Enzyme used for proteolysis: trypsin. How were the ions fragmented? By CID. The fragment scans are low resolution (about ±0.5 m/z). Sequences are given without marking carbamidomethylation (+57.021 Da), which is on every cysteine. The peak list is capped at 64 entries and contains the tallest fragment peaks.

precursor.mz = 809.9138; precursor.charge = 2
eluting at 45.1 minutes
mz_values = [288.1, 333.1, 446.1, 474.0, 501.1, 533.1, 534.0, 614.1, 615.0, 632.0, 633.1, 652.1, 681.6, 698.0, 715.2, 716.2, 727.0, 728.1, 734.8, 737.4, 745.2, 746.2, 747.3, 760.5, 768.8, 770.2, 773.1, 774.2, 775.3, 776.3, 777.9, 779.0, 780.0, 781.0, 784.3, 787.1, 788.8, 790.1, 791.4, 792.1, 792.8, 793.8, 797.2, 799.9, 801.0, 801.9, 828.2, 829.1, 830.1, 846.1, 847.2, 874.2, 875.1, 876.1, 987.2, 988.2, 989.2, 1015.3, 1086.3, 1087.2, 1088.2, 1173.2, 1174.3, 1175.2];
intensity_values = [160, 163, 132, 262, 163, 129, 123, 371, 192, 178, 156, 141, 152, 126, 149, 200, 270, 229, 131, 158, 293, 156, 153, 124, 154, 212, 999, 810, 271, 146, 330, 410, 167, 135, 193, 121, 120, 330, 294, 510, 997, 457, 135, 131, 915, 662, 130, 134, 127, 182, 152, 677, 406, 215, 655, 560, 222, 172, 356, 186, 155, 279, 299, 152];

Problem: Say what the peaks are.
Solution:
288.1: y2
474.0: y4
716.2: y6
773.1: y7
874.2: y8
987.2: y9
1086.3: y10
1173.2: y11
333.1: b3
446.1: b4
533.1: b5
632.0: b6
745.2: b7
846.1: b8
614.1: b6-H2O
828.2: b8-H2O
829.1: b8-NH3
801.0: prec-H2O 2+
746.2: b7 13C
875.1: y8 13C
1087.2: y10 13C

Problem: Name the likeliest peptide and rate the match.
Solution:
1) M[Oxidation]GQLSVLTGNQGEIR 99%

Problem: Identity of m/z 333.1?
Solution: The identity of the m/z 333.1 peak is b3: the first 3 residues (MGQ), charge 1+.

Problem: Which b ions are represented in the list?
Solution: b3, b4, b5, b6, b7 and b8.

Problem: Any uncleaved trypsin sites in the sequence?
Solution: Zero missed sites.